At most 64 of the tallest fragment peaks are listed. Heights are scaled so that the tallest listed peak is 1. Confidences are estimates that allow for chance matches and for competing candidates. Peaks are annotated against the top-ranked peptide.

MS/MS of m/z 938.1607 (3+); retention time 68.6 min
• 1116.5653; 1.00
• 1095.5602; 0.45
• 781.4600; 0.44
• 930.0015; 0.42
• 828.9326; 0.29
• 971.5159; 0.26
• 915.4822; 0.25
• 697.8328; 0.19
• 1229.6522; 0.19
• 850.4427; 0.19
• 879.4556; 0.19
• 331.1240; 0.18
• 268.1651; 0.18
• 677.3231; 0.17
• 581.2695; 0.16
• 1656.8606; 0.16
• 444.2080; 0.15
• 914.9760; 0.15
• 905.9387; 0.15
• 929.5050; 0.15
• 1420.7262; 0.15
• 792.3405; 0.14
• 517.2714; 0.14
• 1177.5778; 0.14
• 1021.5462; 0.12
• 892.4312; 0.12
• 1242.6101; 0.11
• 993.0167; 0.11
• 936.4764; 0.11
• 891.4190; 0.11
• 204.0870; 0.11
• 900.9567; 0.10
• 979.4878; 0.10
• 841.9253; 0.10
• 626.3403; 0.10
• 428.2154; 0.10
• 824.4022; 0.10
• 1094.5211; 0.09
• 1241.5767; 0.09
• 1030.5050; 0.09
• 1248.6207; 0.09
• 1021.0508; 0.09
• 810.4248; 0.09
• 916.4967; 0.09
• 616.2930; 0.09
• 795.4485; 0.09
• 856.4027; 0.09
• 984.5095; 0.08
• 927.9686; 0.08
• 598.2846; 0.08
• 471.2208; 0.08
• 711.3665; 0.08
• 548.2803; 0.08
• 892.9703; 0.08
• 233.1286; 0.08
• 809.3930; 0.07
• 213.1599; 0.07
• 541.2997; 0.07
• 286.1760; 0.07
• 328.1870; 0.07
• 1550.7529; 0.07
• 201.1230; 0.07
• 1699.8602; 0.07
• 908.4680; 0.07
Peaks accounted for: no ion series assigned
Shortlist: no confident match
Measured neutral mass: 2811.460 Da

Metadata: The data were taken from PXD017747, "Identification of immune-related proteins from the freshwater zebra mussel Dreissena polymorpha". The analysed material came from Dreissena polymorpha. The enzyme used for digestion was trypsin. Mass spectrometer: Q Exactive HF.